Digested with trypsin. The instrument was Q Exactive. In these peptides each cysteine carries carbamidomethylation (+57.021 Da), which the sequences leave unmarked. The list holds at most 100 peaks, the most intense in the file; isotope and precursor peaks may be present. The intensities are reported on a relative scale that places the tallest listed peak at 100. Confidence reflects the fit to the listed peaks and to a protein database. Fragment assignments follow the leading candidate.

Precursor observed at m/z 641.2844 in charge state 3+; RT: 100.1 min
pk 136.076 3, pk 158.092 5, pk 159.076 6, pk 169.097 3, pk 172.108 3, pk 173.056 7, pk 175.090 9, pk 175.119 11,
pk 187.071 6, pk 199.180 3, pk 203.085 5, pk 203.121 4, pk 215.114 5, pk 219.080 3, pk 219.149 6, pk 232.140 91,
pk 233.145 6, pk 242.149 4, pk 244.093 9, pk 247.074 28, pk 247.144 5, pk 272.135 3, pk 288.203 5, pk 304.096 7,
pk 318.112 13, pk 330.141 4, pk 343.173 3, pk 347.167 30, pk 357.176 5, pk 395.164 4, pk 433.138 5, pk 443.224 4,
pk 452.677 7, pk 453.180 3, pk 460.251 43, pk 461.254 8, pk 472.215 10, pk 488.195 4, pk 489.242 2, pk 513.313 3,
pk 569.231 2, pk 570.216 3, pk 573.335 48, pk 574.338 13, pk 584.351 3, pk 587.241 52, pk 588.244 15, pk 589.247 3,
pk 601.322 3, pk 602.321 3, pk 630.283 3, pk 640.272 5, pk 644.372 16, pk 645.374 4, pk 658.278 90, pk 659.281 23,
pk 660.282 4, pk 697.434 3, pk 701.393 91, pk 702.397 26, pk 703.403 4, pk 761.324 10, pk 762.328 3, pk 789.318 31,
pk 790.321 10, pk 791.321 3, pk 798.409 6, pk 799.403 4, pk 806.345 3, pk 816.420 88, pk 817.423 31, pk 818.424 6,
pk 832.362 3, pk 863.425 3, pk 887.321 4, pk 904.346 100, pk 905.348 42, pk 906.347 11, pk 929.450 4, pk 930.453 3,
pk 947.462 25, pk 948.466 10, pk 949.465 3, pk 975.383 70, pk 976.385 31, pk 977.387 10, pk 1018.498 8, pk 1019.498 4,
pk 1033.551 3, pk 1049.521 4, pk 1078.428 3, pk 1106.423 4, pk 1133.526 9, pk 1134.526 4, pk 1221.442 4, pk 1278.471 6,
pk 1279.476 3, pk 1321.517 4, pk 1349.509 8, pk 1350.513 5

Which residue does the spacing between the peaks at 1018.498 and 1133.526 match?
Spacing 115.028 -> aspartate (D), residue mass 115.027.

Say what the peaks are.
175.119 y1 | 232.140 y2 | 347.167 y3 | 460.251 y4 | 573.335 y5 | 644.372 y6 | 701.393 y7 | 816.420 y8 | 947.462 y9 | 1018.498 y10 | 1133.526 y11 | 589.247 y17^3+ | 272.135 b2 | 343.173 b3 | 472.215 b4 | 587.241 b5 | 658.278 b6 | 789.318 b7 | 395.164 b7^2+ | 904.346 b8 | 452.677 b8^2+ | 975.383 b9 | 488.195 b9^2+ | 1106.423 b10 | 1221.442 b11 | 1278.471 b12 | 1349.509 b13 | 158.092 y1-NH3 | 215.114 y2-NH3 | 330.141 y3-NH3 | 443.224 y4-NH3 | 798.409 y8-H2O | 929.450 y9-H2O | 569.231 b5-H2O | 570.216 b5-NH3 | 887.321 b8-NH3 | 630.283 a6 | 761.324 a7 | 1078.428 a10 | 1321.517 a13 | 159.076 internal-DA-CO | 173.056 internal-DG | 175.090 internal-AM-CO | 187.071 internal-DA | 203.085 internal-AM | 219.080 internal-MD-CO | 242.149 internal-GAL | 244.093 internal-DGA | 247.074 internal-MD | 304.096 internal-MDG | 318.112 internal-DAM | 357.176 internal-DGAL | 433.138 internal-DAMD | 233.145 y2 iso1 | 453.180 b8^2+ iso1 | 461.254 y4 iso1 | 574.338 y5 iso1 | 588.244 b5 iso1 | 645.374 y6 iso1 | 659.281 b6 iso1 | 660.282 b6 iso2 | 702.397 y7 iso1 | 703.403 y7 iso2 | 762.328 a7 iso1 | 790.321 b7 iso1 | 791.321 b7 iso2 | 817.423 y8 iso1 | 818.424 y8 iso2 | 905.348 b8 iso1 | 906.347 b8 iso2 | 930.453 y9-H2O iso1 | 948.466 y9 iso1 | 949.465 y9 iso2 | 976.385 b9 iso1 | 977.387 b9 iso2 | 1019.498 y10 iso1 | 1134.526 y11 iso1 | 1279.476 b12 iso1 | 1350.513 b13 iso1

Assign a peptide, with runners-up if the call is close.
{"RDAEDAMDAMDGALLDGR": 0.99}